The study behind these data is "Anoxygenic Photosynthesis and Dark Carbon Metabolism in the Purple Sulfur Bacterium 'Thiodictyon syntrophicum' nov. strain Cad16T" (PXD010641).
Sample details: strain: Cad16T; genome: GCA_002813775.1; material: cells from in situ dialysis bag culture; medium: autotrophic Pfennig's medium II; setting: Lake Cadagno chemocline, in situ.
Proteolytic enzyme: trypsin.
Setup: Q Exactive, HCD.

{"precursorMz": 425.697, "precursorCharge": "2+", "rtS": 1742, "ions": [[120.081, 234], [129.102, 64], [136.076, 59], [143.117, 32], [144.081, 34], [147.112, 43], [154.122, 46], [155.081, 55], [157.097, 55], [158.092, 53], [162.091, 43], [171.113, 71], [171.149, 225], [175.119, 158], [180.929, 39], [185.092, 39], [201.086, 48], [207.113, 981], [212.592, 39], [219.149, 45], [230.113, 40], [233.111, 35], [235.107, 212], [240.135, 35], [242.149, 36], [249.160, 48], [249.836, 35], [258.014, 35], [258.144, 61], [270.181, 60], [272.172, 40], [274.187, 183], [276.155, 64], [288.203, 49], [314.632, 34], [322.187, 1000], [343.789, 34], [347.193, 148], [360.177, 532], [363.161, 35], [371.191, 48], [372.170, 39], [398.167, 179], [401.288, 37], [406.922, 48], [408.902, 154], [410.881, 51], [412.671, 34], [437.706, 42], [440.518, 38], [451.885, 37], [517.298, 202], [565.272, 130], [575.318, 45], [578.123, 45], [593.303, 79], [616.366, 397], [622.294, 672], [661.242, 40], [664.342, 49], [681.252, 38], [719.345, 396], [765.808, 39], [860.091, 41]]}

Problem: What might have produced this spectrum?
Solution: MPGGADFR [high, 98%]

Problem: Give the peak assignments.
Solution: 120.081: immonium F, 158.092: y1-NH3+, 175.119: y1+, 322.187: y2+, 360.177: y7++, 398.167: int. PGGAD, 565.272: y5+, 622.294: y6+, 719.345: y7+

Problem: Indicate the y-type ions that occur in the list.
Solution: y1, y2, y5, y6 and y7.

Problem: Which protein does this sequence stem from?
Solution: Branched chain amino acid ABC transporter substrate-binding protein (THSYN_19440, A0A2K8UBE9), residues 282 to 289.

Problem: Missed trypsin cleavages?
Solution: Missed sites: 0.